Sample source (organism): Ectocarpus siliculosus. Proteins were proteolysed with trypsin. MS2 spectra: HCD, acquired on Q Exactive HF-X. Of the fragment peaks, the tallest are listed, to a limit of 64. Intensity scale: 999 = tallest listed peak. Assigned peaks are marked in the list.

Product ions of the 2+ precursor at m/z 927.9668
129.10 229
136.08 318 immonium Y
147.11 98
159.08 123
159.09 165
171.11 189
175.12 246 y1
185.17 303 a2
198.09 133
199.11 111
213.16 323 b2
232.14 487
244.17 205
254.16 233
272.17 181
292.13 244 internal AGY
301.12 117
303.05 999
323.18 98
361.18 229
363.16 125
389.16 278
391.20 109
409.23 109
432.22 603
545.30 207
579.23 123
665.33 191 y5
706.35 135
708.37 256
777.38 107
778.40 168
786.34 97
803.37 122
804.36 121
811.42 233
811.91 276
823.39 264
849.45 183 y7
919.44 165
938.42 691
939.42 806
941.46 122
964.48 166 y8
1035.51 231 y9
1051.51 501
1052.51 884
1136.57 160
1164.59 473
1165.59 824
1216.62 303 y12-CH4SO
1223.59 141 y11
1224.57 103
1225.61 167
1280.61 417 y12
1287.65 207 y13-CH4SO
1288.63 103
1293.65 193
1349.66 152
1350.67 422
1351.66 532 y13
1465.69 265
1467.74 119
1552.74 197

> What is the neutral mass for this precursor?
A neutral mass of 1853.919 Da follows from (m/z − 1.00728) × 2.

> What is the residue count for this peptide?
18 residues in total.

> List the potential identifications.
VLAGYAGSTADALTLM(ox)ER
Estimated confidence: confident, 99%
Likely interfering peptide: ASGSSDGQLIDDYIAEGR, 2+, precursor 927.43. Ions: b2 159.08, y2 232.14, y3 361.18, y4 432.22, y5 545.30, y6 708.37, y7 823.39, y8 938.42, y9 1051.51, y10 1164.59, y12 1349.66